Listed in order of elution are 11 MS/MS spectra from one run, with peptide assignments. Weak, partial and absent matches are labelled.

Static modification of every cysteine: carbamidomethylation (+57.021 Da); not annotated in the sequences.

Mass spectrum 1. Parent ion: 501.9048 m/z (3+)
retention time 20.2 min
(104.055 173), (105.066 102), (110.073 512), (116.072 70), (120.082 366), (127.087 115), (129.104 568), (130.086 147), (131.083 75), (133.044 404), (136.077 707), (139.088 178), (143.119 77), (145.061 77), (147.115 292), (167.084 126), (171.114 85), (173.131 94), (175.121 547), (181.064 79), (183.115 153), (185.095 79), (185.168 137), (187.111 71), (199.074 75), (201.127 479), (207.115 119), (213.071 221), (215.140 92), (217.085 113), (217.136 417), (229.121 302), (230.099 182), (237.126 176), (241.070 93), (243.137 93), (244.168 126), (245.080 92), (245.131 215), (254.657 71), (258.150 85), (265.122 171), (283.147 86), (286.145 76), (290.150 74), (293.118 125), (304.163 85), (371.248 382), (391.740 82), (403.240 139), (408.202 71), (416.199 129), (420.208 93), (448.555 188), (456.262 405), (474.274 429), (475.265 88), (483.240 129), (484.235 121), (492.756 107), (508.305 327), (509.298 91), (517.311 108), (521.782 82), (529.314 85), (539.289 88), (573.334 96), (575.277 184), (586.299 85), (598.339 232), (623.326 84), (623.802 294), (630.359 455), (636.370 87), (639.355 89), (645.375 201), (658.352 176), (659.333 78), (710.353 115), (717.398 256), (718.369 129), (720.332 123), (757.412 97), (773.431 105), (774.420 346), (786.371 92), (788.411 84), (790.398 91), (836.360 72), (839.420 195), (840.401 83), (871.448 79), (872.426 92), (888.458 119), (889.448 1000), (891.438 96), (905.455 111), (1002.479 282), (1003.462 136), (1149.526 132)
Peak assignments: imm(H) at 110.07 | imm(F) at 120.08 | a1 at 133.04 | imm(Y) at 136.08 | y1 at 175.12 | a2 at 230.10 | y4^2 at 254.66 | y3 at 371.25 | y7^2 at 420.21 | y11^3 at 448.56 | y4 at 508.31 | y9^2 at 575.28 | y5 at 623.33 | y10^2 at 623.80 | y7 at 839.42 | y8 at 1002.48 | y9 at 1149.53
Interpretation: CPPFYESDHPVR, probable, 90%
Monoisotopic mass: 1502.6612 Da

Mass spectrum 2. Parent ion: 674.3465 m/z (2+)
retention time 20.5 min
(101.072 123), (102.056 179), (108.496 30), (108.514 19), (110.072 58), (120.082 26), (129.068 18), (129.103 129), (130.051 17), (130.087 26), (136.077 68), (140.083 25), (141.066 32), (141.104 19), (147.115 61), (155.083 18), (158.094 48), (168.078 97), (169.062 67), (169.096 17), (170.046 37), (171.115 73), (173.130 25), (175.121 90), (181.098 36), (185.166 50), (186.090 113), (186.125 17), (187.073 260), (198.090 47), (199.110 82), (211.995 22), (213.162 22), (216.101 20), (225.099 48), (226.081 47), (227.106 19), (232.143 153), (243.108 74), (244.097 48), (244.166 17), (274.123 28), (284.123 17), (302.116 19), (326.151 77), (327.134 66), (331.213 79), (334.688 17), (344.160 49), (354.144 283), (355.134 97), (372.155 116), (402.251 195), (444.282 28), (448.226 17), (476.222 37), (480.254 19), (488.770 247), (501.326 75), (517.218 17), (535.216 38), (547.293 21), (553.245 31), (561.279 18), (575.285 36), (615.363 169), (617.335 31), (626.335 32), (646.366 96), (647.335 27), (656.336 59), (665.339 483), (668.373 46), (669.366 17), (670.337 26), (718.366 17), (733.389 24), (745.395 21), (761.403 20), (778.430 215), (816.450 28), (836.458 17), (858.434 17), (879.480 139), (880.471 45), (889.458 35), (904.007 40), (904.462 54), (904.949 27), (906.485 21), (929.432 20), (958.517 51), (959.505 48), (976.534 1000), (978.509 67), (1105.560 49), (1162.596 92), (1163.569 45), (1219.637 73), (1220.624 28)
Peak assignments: a1 at 101.07 | imm(E) at 102.06 | imm(Y) at 136.08 | a2 at 158.09 | b2-18 at 168.08 | b2-17 at 169.06 | internal-VA at 171.12 | y1 at 175.12 | internal-PT-18 at 181.10 | b2 at 186.09 | internal-GE at 187.07 | internal-PT at 199.11 | b3-18 at 225.10 | internal-EP at 227.11 | y2 at 232.14 | b3 at 243.11 | internal-GGE at 244.10 | y3 at 331.21 | a4 at 344.16 | b4-18 at 354.14 | b4 at 372.16 | y4 at 402.25 | internal-YNVA at 448.23 | internal-PTYN at 476.22 | y9-17^2 at 480.25 | y9^2 at 488.77 | internal-PTYNV at 575.29 | y6 at 615.36 | precursor-18^2 at 665.34 | y7-17 at 761.40 | y7 at 778.43 | y8 at 879.48 | y9-18 at 958.52 | y9-17 at 959.51 | y9 at 976.53 | y11 at 1162.60
Interpretation: QGGEPTYNVAVGR, secure, 99%
Monoisotopic mass: 1346.6579 Da

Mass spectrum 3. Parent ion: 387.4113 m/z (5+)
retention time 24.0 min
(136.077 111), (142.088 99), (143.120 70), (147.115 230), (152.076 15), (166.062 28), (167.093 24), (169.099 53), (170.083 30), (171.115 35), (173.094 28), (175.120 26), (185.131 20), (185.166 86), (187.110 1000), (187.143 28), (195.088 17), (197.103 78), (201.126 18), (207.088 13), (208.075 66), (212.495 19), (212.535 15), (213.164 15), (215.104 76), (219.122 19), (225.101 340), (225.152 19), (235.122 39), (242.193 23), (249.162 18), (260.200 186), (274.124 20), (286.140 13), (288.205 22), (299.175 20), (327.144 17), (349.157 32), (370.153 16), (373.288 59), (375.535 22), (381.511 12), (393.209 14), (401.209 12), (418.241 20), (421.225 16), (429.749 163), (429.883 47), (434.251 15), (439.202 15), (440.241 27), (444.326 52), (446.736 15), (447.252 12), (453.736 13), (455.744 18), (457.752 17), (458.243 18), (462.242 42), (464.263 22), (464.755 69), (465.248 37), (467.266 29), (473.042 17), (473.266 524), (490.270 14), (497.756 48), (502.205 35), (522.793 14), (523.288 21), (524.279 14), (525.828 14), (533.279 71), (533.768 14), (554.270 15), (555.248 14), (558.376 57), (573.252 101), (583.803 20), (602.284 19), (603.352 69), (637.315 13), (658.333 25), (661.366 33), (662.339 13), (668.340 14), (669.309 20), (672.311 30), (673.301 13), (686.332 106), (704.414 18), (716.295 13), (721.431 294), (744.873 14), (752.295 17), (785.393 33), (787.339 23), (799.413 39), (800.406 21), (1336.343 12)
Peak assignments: y1 at 147.12 | a2 at 185.17 | b2 at 213.16 | y3-17 at 401.21 | y3 at 418.24 | b8^2 at 434.25 | y7^2 at 440.24 | y8^2 at 497.76 | y9-18^2 at 524.28 | y9^2 at 533.28 | y10^2 at 583.80 | y5 at 661.37
Interpretation: VIPHFTATADAFKDDRK isolated at M+1, probable, 85%
Monoisotopic mass: 1930.9901 Da

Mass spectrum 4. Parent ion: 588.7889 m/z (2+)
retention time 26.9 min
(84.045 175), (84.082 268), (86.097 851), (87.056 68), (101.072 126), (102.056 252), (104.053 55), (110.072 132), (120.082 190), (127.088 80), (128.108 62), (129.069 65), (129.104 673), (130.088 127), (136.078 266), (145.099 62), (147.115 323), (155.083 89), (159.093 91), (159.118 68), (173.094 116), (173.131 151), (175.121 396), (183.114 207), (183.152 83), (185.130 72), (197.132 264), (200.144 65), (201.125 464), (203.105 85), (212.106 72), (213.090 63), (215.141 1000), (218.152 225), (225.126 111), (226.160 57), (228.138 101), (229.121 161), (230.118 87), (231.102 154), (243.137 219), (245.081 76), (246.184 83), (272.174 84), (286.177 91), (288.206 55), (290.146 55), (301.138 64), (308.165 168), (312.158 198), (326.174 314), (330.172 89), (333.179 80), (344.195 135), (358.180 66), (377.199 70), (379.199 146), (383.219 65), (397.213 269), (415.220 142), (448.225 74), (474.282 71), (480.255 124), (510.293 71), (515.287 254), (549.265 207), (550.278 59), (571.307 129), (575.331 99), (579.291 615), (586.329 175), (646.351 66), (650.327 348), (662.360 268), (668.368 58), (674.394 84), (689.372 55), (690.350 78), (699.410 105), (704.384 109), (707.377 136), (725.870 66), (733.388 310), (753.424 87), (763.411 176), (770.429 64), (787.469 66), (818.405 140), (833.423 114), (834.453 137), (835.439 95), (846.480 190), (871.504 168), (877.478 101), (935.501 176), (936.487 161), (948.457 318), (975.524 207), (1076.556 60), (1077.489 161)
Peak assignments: imm(E-18) at 84.05 | imm(L/I) at 86.10 | imm(E) at 102.06 | imm(W) at 159.09 | y1 at 175.12 | a2 at 201.13 | b2 at 229.12 | y2 at 288.21 | y3 at 474.28 | y4 at 575.33 | y5 at 704.38 | y6 at 833.42 | y7 at 948.46 | y8 at 1077.49
Interpretation: VEDEETWIR, secure, 98%
Monoisotopic mass: 1175.5459 Da

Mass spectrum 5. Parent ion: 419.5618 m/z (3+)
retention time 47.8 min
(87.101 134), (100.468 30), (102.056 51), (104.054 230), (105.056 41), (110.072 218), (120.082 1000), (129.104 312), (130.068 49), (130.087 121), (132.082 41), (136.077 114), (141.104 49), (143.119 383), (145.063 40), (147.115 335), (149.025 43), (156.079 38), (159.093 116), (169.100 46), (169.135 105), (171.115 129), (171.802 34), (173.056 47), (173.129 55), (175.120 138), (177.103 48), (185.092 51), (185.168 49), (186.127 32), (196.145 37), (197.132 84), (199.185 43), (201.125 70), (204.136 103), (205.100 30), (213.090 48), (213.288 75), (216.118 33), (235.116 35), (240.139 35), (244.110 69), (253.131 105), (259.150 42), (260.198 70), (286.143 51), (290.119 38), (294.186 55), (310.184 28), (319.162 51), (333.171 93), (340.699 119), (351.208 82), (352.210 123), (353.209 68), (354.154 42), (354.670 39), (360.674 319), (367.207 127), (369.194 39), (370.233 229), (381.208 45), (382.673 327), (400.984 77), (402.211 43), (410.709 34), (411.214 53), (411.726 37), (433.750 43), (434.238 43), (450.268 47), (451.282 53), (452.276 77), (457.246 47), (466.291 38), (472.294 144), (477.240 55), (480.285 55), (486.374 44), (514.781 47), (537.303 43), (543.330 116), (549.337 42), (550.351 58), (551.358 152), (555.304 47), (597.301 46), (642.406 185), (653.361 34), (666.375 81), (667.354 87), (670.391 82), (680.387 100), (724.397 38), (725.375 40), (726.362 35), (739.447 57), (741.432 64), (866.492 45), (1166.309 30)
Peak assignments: imm(H) at 110.07 | imm(F) at 120.08 | imm(W) at 159.09 | y1 at 175.12 | a2 at 177.10 | b2 at 205.10 | y6^2 at 340.70 | y8^2 at 433.75 | y4 at 472.29 | y5 at 543.33 | y10^2 at 555.30 | y6 at 680.39 | y8 at 866.49
Interpretation: FGWSVHAPSLR, probable, 90%
Monoisotopic mass: 1255.6462 Da

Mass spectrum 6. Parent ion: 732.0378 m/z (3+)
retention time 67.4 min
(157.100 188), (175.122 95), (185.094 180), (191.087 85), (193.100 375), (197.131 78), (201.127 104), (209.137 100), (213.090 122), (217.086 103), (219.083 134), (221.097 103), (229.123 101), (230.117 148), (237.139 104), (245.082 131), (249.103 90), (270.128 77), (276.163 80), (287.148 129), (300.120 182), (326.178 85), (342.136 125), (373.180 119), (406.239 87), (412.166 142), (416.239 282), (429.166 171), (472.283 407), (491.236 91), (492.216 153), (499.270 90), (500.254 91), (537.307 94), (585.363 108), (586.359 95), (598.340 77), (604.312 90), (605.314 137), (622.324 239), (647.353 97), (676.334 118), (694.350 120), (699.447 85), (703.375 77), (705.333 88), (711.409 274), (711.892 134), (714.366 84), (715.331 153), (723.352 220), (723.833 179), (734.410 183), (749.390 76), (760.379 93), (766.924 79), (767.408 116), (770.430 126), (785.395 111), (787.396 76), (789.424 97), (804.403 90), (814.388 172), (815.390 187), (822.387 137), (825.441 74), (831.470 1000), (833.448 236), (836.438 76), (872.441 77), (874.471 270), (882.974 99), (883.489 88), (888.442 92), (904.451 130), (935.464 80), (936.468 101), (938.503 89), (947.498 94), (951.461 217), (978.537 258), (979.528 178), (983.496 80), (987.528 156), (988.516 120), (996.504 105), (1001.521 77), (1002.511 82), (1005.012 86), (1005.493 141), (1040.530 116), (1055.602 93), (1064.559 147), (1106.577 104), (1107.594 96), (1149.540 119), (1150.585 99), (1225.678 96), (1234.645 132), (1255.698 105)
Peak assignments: y2-17 at 201.13 | y4 at 406.24 | y8^2 at 416.24 | b5-18 at 491.24 | b5-17 at 492.22 | y11^2 at 604.31 | b6 at 622.32 | y7 at 734.41 | b7 at 785.40 | y8 at 831.47 | b8 at 872.44 | y9 at 978.54 | y18-17^2 at 996.50 | y18^2 at 1005.01 | y10 at 1106.58
Interpretation: QGPPEIYSDTQFPSLQSTAK, probable, 90%
Monoisotopic mass: 2193.0590 Da

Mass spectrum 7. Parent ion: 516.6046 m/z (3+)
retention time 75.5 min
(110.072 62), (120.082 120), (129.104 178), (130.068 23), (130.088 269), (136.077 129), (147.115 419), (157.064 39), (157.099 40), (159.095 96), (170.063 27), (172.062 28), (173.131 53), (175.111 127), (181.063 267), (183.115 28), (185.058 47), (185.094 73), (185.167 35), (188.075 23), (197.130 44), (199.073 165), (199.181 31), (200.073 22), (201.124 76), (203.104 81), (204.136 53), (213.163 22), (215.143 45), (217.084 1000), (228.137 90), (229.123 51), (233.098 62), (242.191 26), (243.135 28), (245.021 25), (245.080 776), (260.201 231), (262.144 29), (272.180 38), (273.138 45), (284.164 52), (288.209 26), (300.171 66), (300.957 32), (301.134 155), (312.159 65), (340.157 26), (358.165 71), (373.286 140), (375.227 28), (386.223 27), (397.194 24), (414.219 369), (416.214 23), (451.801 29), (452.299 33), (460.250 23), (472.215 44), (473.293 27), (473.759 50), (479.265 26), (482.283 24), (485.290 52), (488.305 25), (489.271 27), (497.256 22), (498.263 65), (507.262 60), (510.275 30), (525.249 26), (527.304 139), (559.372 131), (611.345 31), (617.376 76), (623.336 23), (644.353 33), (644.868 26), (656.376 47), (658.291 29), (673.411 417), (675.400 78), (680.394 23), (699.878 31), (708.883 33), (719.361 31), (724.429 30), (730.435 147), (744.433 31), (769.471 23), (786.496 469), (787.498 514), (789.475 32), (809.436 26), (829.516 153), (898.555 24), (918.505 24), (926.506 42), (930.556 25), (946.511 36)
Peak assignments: imm(H) at 110.07 | y1-18 at 129.10 | y1-17 at 130.09 | imm(Y) at 136.08 | y1 at 147.12 | y2 at 204.14 | a2 at 233.10 | y5^2 at 284.16 | y8^2 at 473.76 | y11^2 at 644.35 | y6 at 680.39 | y12-18^2 at 699.88 | y12^2 at 708.88 | y8 at 946.51
Interpretation: MEDLIHEIYTVGK, favoured, 65%

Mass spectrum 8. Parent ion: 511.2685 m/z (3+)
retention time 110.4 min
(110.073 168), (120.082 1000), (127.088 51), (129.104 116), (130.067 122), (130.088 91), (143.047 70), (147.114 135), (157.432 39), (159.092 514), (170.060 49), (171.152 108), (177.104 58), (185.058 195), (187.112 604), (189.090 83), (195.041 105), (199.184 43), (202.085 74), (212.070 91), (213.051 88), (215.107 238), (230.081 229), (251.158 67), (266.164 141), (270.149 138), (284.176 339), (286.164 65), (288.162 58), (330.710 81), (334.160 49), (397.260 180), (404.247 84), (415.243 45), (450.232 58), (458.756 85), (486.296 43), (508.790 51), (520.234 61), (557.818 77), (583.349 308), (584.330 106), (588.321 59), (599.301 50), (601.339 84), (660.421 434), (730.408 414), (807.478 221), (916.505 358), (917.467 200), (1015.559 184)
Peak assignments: imm(H) at 110.07 | imm(F) at 120.08 | y1-18 at 129.10 | y1-17 at 130.09 | y1 at 147.11 | imm(W) at 159.09 | internal-TS at 189.09 | a2 at 202.09 | b2-18 at 212.07 | b2-17 at 213.05 | b2 at 230.08 | y2-18 at 266.16 | y2 at 284.18 | internal-WF at 334.16 | y3 at 397.26 | y6-17^2 at 450.23 | y6^2 at 458.76 | y8^2 at 557.82 | y4 at 583.35 | y9^2 at 601.34 | y5 at 730.41 | y6 at 916.51 | y7 at 1015.56
Interpretation: DNTSVVWFWLHK, secure, 99%
Monoisotopic mass: 1530.7619 Da

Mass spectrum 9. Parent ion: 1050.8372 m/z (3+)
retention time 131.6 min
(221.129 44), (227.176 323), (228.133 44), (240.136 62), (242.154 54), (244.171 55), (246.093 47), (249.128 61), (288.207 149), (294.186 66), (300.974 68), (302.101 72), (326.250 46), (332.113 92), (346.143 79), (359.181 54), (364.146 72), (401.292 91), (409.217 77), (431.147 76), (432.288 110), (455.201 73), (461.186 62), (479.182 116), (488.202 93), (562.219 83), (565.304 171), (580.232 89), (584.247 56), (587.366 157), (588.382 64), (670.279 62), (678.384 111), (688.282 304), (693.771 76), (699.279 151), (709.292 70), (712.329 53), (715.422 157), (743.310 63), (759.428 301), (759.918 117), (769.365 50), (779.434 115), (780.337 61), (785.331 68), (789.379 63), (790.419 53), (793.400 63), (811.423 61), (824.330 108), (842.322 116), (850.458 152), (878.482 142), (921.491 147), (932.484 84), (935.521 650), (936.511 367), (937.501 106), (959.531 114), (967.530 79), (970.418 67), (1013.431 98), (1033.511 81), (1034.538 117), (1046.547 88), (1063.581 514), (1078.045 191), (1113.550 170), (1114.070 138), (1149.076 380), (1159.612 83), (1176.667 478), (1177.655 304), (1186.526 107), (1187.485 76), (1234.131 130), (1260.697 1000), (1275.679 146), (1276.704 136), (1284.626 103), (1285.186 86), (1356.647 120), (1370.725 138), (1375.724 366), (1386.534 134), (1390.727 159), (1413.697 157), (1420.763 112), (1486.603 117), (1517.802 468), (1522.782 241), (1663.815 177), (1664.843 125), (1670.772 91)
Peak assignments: y2 at 288.21 | y4^2 at 294.19 | b3 at 302.10 | internal-DTD at 332.11 | y3 at 401.29 | b4 at 431.15 | internal-EPPM at 455.20 | y4 at 587.37 | b6-18 at 670.28 | b6 at 688.28 | b12^2 at 693.77 | y5 at 715.42 | b13^2 at 743.31 | b7 at 785.33 | y6 at 878.48 | y7 at 935.52 | b9 at 1013.43 | y8-17 at 1046.55 | y8 at 1063.58 | y9-17 at 1159.61 | y9 at 1176.67 | b12 at 1386.53 | y11 at 1390.73 | y14 at 1663.82
Interpretation: DGEEKEPPMEEDVGDTDVLQGYQWLLR isolated at M+2, secure, 99%
Monoisotopic mass: 3147.4343 Da

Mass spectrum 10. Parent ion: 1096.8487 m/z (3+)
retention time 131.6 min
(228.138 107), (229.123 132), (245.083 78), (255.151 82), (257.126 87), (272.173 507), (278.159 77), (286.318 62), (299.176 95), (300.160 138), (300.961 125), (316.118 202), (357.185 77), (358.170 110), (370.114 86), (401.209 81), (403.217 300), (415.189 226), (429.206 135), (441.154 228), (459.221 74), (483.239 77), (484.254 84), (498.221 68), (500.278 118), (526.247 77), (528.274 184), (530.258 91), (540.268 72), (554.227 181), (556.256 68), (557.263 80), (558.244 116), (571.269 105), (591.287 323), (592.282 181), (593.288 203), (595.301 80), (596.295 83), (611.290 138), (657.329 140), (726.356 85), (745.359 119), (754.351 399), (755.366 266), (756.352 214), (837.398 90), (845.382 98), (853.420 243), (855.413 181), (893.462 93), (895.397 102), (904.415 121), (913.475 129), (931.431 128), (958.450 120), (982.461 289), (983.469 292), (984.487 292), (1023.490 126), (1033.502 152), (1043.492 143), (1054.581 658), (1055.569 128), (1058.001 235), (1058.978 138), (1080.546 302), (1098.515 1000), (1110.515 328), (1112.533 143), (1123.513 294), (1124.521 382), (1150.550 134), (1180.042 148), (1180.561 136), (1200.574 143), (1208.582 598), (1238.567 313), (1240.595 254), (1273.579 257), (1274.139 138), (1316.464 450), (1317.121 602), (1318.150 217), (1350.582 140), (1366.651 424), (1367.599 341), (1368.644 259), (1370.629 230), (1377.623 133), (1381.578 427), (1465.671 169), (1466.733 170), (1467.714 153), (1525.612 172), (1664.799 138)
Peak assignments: y2-17 at 255.15 | y2 at 272.17 | internal-VQA at 299.18 | b3 at 300.16 | internal-AED at 316.12 | y3 at 403.22 | b4 at 415.19 | internal-VQQQ at 484.25 | a5 at 500.28 | b5 at 528.27 | y5 at 591.29 | y10-17^2 at 611.29 | y6 at 754.35 | y7 at 853.42 | y8 at 982.46 | y8 M+1 at 983.47 | b10 at 1043.49 | y18^2 at 1058.00 | y9 at 1110.52 | y19^2 at 1123.51 | y20^2 at 1180.04 | y21^2 at 1208.58 | y10 at 1238.57 | y11 at 1366.65 | y12 at 1465.67 | b14 at 1525.61 | y14 at 1664.80
Interpretation: VAEDLESEGLMAEEVQAVQQQEVYGMMPR and a sodium ion in place of a proton (+21.982 Da), position not fixed by the fragments, probable, 90%

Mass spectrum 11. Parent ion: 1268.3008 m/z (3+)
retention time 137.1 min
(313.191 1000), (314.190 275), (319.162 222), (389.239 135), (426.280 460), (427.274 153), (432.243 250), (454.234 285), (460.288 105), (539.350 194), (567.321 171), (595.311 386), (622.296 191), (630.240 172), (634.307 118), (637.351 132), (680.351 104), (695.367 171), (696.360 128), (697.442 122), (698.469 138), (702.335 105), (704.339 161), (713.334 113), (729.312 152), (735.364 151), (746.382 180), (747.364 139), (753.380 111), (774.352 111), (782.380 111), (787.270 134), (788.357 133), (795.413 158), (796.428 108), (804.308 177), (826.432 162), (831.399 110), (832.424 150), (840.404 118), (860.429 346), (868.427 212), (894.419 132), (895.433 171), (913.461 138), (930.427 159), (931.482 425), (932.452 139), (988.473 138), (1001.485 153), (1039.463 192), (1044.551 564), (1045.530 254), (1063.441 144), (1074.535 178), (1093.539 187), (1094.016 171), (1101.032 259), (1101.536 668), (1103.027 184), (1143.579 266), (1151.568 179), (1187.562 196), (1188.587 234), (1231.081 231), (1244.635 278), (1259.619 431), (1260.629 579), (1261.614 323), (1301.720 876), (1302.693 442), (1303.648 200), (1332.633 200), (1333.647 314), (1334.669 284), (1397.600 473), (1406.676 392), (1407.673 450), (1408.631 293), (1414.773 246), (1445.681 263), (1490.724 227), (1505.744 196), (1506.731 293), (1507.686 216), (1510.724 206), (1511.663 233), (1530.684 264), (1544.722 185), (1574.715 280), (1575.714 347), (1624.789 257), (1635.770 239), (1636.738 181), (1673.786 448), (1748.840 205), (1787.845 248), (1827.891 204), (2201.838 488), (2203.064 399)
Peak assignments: b3 at 313.19 | y3 at 319.16 | y4 at 432.24 | b5 at 539.35 | y5 at 595.31 | b6-17 at 637.35 | y12^2 at 704.34 | y16-17^2 at 930.43 | y9 at 1074.54 | y19^2 at 1101.54 | y21^2 at 1231.08 | y12 at 1407.67 | y13 at 1506.73 | y14 at 1635.77 | y15 at 1748.84
Interpretation: AQILLDCGEDNICVPDLQLEVFGEQN(+0.98)HVYLGDK, uncertain, 45% or AQILLDCGEDNICVPDLQLEVFGEQNHVYLGDK isolated at M+1, outside chance, 20% or AQILLDCGEDNICVPDLQLEVFGEQ(+0.98)NHVYLGDK, outside chance, 15% or AQILLDCGEDNICVPDLQ(+0.98)LEVFGEQNHVYLGDK, outside chance, 10%
The extra dalton could be deamidation or an isotope peak.

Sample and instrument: Sample from Homo sapiens. Human proximal tubular HK-2 cells were exposed to sodium oxalate (with sodium selenite also studied) to investigate oxalate-induced injury and ferroptosis by label-free proteomics. These runs hold untreated HK-2 cells and sodium oxalate-treated cells, three replicates each. Conditions of this sample: strain: HK-2; material: cells. Proteolysis was carried out with trypsin. Acquisition details: instrument Q Exactive, fragmentation HCD.